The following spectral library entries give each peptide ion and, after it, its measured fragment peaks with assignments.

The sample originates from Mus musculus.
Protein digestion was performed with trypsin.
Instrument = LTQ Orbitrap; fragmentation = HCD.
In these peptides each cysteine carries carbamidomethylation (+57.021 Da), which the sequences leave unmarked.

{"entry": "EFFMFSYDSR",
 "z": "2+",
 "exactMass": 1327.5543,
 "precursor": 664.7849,
 "peaks": {"110.071": 81, "112.051": 301, "115.087": 49, "120.077": 57, "120.081": [999, "immonium F"], "127.087": 48, "128.060": 38, "129.102": 204, "129.413": 32, "130.065": 43, "132.068": 45, "136.062": 710, "136.076": [546, "immonium Y"], "136.780": 36, "145.902": 48, "152.057": 926, "153.632": 41, "156.077": 61, "159.091": 97, "175.119": [227, "y1+"], "178.276": 602, "178.286": 302, "185.165": 66, "187.144": 112, "195.473": 50, "200.139": 56, "203.118": 53, "207.113": 66, "212.103": 50, "227.085": 67, "231.113": 206, "249.123": [572, "a2+"], "251.121": 77, "257.248": 47, "262.151": [533, "y2+"], "271.389": 62, "277.119": [276, "b2+"], "310.158": 189, "312.048": 98, "322.154": 60, "330.060": 165, "340.169": 61, "350.218": 55, "363.187": 57, "379.137": 51, "406.175": [251, "b3-H2O+"], "412.932": 55, "463.304": 69, "490.304": 90, "553.937": 54, "581.143": 60, "627.273": [328, "y5+"], "631.415": 52, "684.377": 63, "703.171": 61, "726.387": 55, "727.705": 62, "774.344": [714, "y6+"], "796.942": 78, "826.468": 61, "905.380": [293, "y7+"], "1052.450": [320, "y8+"], "1136.654": 57, "1190.154": 70}}
Estimated probability: 0.99

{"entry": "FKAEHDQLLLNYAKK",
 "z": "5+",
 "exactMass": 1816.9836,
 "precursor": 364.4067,
 "peaks": {"110.071": [190, "immonium H"], "120.081": [676, "immonium F"], "129.102": [999, "y1-H2O+"], "130.086": [120, "y1-NH3+"], "136.076": [245, "immonium Y"], "147.113": [173, "y1+"], "155.118": 33, "159.092": 60, "173.092": 47, "175.119": 138, "178.278": 51, "183.113": 130, "184.072": 32, "187.144": 103, "191.118": 65, "197.128": 59, "199.180": 126, "200.139": 149, "211.107": 51, "219.149": 38, "227.085": 37, "228.134": 135, "244.092": 33, "249.098": 50, "250.118": 124, "253.093": 135, "257.197": [42, "y2-H2O+"], "261.087": 40, "267.109": 53, "270.119": 54, "275.208": [129, "y2+"], "276.170": [61, "b2+"], "278.113": 122, "310.158": 34, "320.136": [41, "int(AEH-H2O)"], "322.186": 100, "338.145": [104, "int(AEH)"], "346.245": [136, "y3+"], "349.149": [85, "int(NYA)"], "368.721": [44, "y6++"], "373.185": 183, "381.152": [92, "int(HDQ)"], "391.197": [52, "int(LNY)"], "398.703": 33, "414.705": 42, "428.701": [98, "b7++"], "453.172": [158, "int(AEHD)"], "458.308": 111, "462.731": 46, "466.240": [40, "int(KAEH)"], "470.199": 119, "509.308": [184, "y4+"], "533.304": 44, "557.377": 80, "581.226": 113, "581.271": 46, "606.323": [99, "y5-NH3+"], "623.351": [256, "y5+"], "632.375": 46, "709.327": 45, "728.338": [115, "b6+"], "736.434": [45, "y6+"], "779.439": 34, "856.390": [41, "b7+"]}}
Estimated probability: 0.90

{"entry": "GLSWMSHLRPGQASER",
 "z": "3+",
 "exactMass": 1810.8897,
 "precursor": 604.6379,
 "peaks": {"110.072": [243, "immonium H"], "112.051": 120, "115.087": 48, "120.081": 470, "129.102": 527, "130.086": 115, "136.062": 125, "136.076": 753, "143.118": [337, "a2+"], "147.113": 123, "152.057": 999, "155.082": 88, "159.077": 45, "159.092": [201, "immonium W"], "171.113": [130, "b2+"], "175.119": [301, "y1+"], "178.276": 75, "183.113": 46, "185.092": 84, "185.165": 281, "207.113": 90, "213.160": 124, "216.099": 62, "225.098": 81, "232.140": 76, "245.077": 85, "246.125": 109, "256.129": 84, "272.172": 99, "274.119": 118, "310.159": 224, "385.703": 240, "423.234": 81, "440.188": 76, "440.711": 169, "475.277": 46, "503.271": 105, "507.276": [78, "y9++"], "575.807": [76, "y10++"], "586.309": 89, "619.323": [340, "y11++"], "638.338": 103, "666.333": 44, "673.344": 195, "676.336": [72, "y12-NH3++"], "684.844": [372, "y12++"], "686.255": 110, "712.327": 170, "716.838": 44, "744.368": [146, "y7+"], "770.398": 726, "777.881": [187, "y13++"], "783.364": 133, "793.430": 137, "815.295": 174, "821.398": [451, "y14++"], "874.899": 119, "880.415": 483, "881.419": 501, "928.380": 112, "995.434": 133, "996.439": 182, "1091.441": 102, "1108.463": 85}}
Estimated probability: 0.99

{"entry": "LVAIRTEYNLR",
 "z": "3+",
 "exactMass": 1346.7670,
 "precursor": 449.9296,
 "peaks": {"110.071": 100, "112.087": [29, "immonium R-NH3"], "115.087": 35, "120.081": 144, "127.087": 33, "129.102": 191, "130.086": 39, "136.076": [147, "immonium Y"], "143.118": 33, "147.113": 62, "157.134": [157, "int(AI-CO)"], "158.092": [55, "y1-NH3+"], "159.092": 53, "169.134": 50, "173.128": 35, "175.119": [260, "y1+"], "185.129": [47, "int(AI)"], "185.165": [431, "a2+"], "186.124": 42, "197.128": 65, "201.123": 65, "204.134": 247, "213.160": [97, "b2+"], "219.149": 99, "221.128": 101, "226.155": 42, "229.118": 29, "235.108": 55, "243.080": 30, "244.165": 126, "263.103": 96, "271.176": [29, "y2-NH3+"], "287.135": 30, "288.203": [112, "y2+"], "303.202": 41, "310.158": 44, "318.143": 28, "341.230": [28, "int(AIR)"], "363.166": 31, "397.232": 32, "403.230": 43, "415.161": 36, "415.233": 28, "460.251": 40, "532.796": [80, "y8++"], "534.269": 47, "554.293": 29, "565.309": [82, "y4+"], "568.314": [999, "y9++"], "571.318": 66, "605.307": 57, "617.848": [363, "y10++"], "672.330": 77, "673.334": 97, "686.390": 41, "694.351": [34, "y5+"], "734.385": 38, "795.399": [169, "y6+"], "848.426": 102, "917.437": 50, "933.514": 67, "934.470": [117, "y7-NH3+"], "947.497": 34, "1047.556": [30, "y8-NH3+"]}}
Estimated probability: 0.99